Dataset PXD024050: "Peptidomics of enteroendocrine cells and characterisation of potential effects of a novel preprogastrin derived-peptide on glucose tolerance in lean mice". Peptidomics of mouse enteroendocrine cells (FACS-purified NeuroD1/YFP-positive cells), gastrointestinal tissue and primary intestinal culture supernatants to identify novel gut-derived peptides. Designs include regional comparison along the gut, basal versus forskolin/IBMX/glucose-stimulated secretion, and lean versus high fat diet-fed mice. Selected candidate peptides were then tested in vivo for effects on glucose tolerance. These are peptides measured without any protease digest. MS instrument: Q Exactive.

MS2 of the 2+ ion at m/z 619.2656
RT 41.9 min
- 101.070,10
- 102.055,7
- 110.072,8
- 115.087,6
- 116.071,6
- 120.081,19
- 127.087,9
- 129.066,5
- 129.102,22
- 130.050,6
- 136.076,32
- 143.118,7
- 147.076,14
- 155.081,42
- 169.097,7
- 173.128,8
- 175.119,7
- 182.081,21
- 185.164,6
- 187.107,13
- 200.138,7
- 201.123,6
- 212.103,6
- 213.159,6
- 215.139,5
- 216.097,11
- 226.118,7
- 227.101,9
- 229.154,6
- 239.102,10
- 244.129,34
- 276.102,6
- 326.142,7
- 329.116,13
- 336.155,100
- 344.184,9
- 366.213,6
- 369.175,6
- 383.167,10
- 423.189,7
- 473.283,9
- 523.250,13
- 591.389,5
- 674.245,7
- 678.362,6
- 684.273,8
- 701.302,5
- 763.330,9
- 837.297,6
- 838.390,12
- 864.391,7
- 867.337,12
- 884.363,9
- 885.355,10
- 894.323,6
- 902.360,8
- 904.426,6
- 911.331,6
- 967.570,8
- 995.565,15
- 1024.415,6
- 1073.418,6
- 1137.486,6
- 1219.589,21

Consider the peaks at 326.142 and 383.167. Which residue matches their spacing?
The spacing of 57.025 matches glycine (G), whose residue mass is 57.021.

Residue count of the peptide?
Residue count: 15.

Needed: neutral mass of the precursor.
Multiplying (m/z − 1.00728) by 2 gives a neutral mass of 1236.517 Da.

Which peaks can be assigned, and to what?
y1 +Y: 182.08
y2 +G: 239.10
y3 +P: 336.16
y4 +S: 423.19
b5: 326.14
b6 +G: 383.17
b9 +GNF: 701.30
b12 +GGS: 902.36
b9-NH3: 684.27
b12-H2O: 884.36
b12-NH3: 885.36
int(GGP): 212.10
F immonium: 120.08
Y immonium: 136.08

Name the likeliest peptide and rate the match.
GGGPGGGNFGGSPGY - 0.99